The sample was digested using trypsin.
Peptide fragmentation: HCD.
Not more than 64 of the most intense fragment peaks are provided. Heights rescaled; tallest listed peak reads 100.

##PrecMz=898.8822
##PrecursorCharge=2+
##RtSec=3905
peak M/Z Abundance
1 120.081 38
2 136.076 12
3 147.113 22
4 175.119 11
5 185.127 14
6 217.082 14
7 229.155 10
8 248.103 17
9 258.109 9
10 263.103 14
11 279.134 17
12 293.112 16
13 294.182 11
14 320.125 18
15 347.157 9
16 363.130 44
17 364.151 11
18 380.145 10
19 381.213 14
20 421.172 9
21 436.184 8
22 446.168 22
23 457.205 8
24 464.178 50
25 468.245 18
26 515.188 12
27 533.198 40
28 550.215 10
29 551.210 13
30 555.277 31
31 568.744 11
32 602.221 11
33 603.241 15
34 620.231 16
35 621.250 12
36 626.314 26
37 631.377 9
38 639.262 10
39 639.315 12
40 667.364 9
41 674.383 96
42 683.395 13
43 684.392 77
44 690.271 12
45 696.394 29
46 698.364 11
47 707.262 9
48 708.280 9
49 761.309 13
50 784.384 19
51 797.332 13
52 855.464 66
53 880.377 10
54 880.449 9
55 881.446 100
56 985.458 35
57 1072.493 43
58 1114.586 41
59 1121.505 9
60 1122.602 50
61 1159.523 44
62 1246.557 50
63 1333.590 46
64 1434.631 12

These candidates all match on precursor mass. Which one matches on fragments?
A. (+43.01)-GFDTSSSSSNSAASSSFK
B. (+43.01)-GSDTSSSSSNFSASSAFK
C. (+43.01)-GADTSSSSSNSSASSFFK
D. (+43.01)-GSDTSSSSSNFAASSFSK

A ((+43.01)-GFDTSSSSSNSAASSSFK).

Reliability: 0.99
Ion assignments: 120.081 is immonium F | 147.113 is y1 | 217.082 is int. DT | 248.103 is b2 | 263.103 is int. FD | 294.182 is y2 | 363.130 is b3 | 364.151 is int. FDT | 381.213 is y3 | 436.184 is a4 | 446.168 is b4-H2O | 464.178 is b4 | 468.245 is y4 | 533.198 is b5-H2O | 551.210 is b5 | 555.277 is y5 | 620.231 is b6-H2O | 626.314 is y6 | 707.262 is b7-H2O | 784.384 is y8 | 985.458 is y10 | 1072.493 is y11 | 1159.523 is y12 | 1246.557 is y13 | 1333.590 is y14 | 1434.631 is y15